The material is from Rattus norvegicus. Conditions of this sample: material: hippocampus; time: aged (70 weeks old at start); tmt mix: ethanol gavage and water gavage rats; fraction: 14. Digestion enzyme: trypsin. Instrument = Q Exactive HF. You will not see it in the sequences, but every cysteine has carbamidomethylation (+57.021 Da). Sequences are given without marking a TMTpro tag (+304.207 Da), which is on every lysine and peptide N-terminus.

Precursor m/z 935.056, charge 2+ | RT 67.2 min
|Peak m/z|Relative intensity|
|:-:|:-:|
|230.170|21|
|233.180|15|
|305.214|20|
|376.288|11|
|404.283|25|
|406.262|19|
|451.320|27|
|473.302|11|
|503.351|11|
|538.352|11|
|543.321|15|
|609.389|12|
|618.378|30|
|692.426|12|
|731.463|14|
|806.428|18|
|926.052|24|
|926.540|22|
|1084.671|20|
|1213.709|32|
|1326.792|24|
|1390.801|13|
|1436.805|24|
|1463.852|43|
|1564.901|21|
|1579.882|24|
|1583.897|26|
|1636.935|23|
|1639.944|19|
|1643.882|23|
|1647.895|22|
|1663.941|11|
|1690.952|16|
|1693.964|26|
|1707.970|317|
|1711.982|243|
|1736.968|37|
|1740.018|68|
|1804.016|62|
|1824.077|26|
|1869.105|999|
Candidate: THIETVINALK + a sodium ion in place of a proton (+21.982 Da) (site open)
Certainty: 40%
Other candidates: nothing close
Precursor neutral mass: 1868.097 Da
Fragment annotation:
1869.105	prec
1463.852	y10
1213.709	y8
451.320	y1
1326.792	y9
926.052	prec-H2O^2
926.540	prec-NH3^2
305.214	intact tag
406.262	b1
543.321	b2